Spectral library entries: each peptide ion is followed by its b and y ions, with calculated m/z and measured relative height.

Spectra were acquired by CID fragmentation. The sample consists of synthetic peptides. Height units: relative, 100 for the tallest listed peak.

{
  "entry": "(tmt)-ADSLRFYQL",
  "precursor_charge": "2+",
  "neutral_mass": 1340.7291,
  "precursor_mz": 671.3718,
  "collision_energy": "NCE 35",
  "peaks": [[260.160, 2, "y2"], [301.207, 8, "b1"], [386.729, 13, "b5^2"], [416.234, 62, "b2"], [460.264, 5, "b6^2"], [503.266, 8, "b3"], [541.795, 17, "b7^2"], [570.292, 9, "y4"], [605.825, 100, "b8^2"], [616.350, 14, "b4"], [726.393, 4, "y5"], [772.451, 6, "b5"], [839.477, 5, "y6"], [919.520, 2, "b6"], [926.509, 75, "y7"], [1041.536, 14, "y8"], [1082.583, 4, "b7"]]
}

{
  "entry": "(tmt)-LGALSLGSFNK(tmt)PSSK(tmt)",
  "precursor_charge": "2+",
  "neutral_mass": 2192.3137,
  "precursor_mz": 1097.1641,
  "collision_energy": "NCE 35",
  "peaks": [[343.254, 6, "b1"], [376.276, 10, "y1"], [400.276, 19, "b2"], [463.308, 10, "y2"], [471.313, 39, "b3"], [550.340, 6, "y3"], [584.397, 38, "b4"], [633.385, 5, "y7^2"], [647.393, 100, "y4"], [671.429, 50, "b5"], [676.901, 3, "y8^2"], [705.411, 13, "y9^2"], [761.953, 5, "y10^2"], [773.971, 18, "b11^2"], [784.513, 27, "b6"], [805.469, 16, "y11^2"], [822.498, 1, "b12^2"], [841.534, 22, "b7"], [862.011, 9, "y12^2"], [866.014, 6, "b13^2"], [897.530, 8, "y13^2"], [909.530, 15, "b14^2"], [926.041, 46, "y14^2"], [928.567, 25, "b8"], [1004.650, 26, "y5"], [1075.635, 22, "b9"], [1118.693, 25, "y6"], [1189.678, 23, "b10"], [1265.762, 19, "y7"], [1352.794, 31, "y8"], [1409.815, 75, "y9"], [1522.899, 21, "y10"], [1546.936, 59, "b11"], [1609.931, 33, "y11"], [1723.015, 8, "y12"], [1731.021, 3, "b13"], [1794.053, 4, "y13"], [1818.053, 3, "b14"], [1851.074, 13, "y14"]]
}

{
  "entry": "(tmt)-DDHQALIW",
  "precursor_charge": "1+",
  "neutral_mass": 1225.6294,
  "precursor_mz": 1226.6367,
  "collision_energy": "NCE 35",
  "peaks": [[460.224, 12, "b2"], [597.283, 7, "b3"], [725.342, 19, "b4"], [767.420, 5, "y6"], [796.379, 28, "b5"], [882.447, 3, "y7"], [909.463, 77, "b6"], [1022.547, 100, "b7"]]
}

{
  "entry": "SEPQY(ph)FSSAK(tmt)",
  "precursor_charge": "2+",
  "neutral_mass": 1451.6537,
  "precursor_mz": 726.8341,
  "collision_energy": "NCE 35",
  "peaks": [[376.276, 10, "y1"], [447.313, 4, "y2"], [534.345, 5, "y3"], [618.797, 100, "y8^2"], [621.377, 9, "y4"], [683.318, 2, "y9^2"], [685.223, 8, "b5"], [768.445, 12, "y5"], [832.291, 5, "b6"], [919.323, 3, "b7"], [1006.355, 2, "b8"], [1011.475, 4, "y6"], [1077.392, 5, "b9"]]
}

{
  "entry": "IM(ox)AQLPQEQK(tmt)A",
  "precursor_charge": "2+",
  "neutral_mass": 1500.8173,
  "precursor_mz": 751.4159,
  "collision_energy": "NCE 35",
  "peaks": [[261.127, 3, "b2"], [332.164, 2, "b3"], [447.313, 6, "y2"], [460.222, 16, "b4"], [465.266, 5, "y6^2"], [521.808, 2, "y7^2"], [573.307, 33, "b5"], [575.371, 6, "y3"], [585.838, 2, "y8^2"], [621.356, 15, "y9^2"], [670.359, 4, "b6"], [694.874, 3, "y10^2"], [704.414, 6, "y4"], [706.892, 21, "b10^2"], [798.418, 2, "b7"], [832.473, 1, "y5"], [927.460, 3, "b8"], [929.525, 100, "y6"], [1042.609, 17, "y7"], [1055.519, 3, "b9"], [1170.668, 3, "y8"], [1241.705, 8, "y9"]]
}

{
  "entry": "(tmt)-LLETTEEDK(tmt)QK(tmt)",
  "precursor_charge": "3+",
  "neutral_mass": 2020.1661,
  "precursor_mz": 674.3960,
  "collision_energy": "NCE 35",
  "peaks": [[343.254, 13, "b1"], [376.276, 11, "y1"], [431.300, 100, "y3^2"], [456.338, 8, "b2"], [488.813, 22, "y4^2"], [504.334, 6, "y2"], [553.335, 18, "y5^2"], [585.381, 15, "b3"], [617.856, 4, "y6^2"], [668.380, 28, "y7^2"], [686.429, 4, "b4"], [718.904, 15, "y8^2"], [759.427, 9, "b9^2"], [783.425, 18, "y9^2"], [787.476, 3, "b5"], [823.456, 5, "b10^2"], [839.967, 30, "y10^2"], [861.592, 4, "y3"], [916.519, 10, "b6"], [976.619, 2, "y4"], [1045.562, 7, "b7"], [1160.588, 36, "b8"]]
}

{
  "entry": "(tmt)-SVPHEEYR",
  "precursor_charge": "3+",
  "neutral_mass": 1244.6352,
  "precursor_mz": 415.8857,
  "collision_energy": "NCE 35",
  "peaks": [[169.595, 2, "y2^2"], [175.119, 18, "y1"], [298.637, 2, "y4^2"], [317.202, 33, "b1"], [325.695, 53, "b4^2"], [338.182, 71, "y2"], [367.167, 15, "y5^2"], [390.216, 45, "b5^2"], [415.693, 1, "y6^2"], [454.737, 45, "b6^2"], [465.227, 3, "y7^2"], [467.225, 26, "y3"], [513.323, 21, "b3"], [536.269, 14, "b7^2"], [596.267, 100, "y4"], [650.382, 4, "b4"], [733.326, 10, "y5"], [830.379, 3, "y6"]]
}

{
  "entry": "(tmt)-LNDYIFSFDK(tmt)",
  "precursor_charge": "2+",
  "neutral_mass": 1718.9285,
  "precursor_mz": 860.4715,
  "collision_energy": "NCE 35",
  "peaks": [[343.254, 11, "b1"], [376.276, 78, "y1"], [457.297, 8, "b2"], [491.303, 10, "y2"], [493.281, 2, "y6^2"], [572.324, 100, "b3"], [632.327, 2, "y8^2"], [638.371, 9, "y3"], [689.348, 1, "y9^2"], [725.403, 30, "y4"], [735.387, 28, "b4"], [848.472, 20, "b5"], [872.472, 26, "y5"], [985.556, 14, "y6"], [995.540, 16, "b6"], [1082.572, 9, "b7"], [1148.619, 71, "y7"], [1229.640, 4, "b8"], [1263.646, 6, "y8"], [1344.667, 43, "b9"], [1377.689, 13, "y9"]]
}